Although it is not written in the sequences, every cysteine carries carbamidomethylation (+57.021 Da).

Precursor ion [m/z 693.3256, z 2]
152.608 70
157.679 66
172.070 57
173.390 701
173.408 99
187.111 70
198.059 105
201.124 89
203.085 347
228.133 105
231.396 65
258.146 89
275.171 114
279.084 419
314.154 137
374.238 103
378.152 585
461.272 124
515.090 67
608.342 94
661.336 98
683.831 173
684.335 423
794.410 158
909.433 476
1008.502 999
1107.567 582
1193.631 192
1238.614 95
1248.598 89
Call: M[Oxidation]MVVDADFSVQK - 75%; or MM[Oxidation]VVDADFSVQK - 25%
These differ only in where the modification sits.
Source protein: Periplasmic binding protein domain-containing protein (FEAC_28220, A0A0D8FQN3)
Protein positions: 104-115
Species: Ferrimicrobium acidiphilum
Peak annotations (top candidate): 1008.502 y9+; 378.152 b3+; 1107.567 y10+; 909.433 y8+; 279.084 b2+; 794.410 y7+; 314.154 b3-CH4SO+; 461.272 y4+; 275.171 y2+; 228.133 internal-VQ; 374.238 y3+; 1238.614 y11+; 608.342 y5+; 258.146 y2-NH3+

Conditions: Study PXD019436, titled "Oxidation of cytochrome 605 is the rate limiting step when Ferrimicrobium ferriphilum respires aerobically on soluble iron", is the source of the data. Source species: Ferrimicrobium acidiphilum DSM 19497. Conditions of this sample: run type: fraction series; strain: DSM 19497; material: cells; fraction: basic reverse phase fraction 09. Peptides were generated by digestion with trypsin. Note that the data were acquired on Orbitrap Fusion with HCD fragmentation.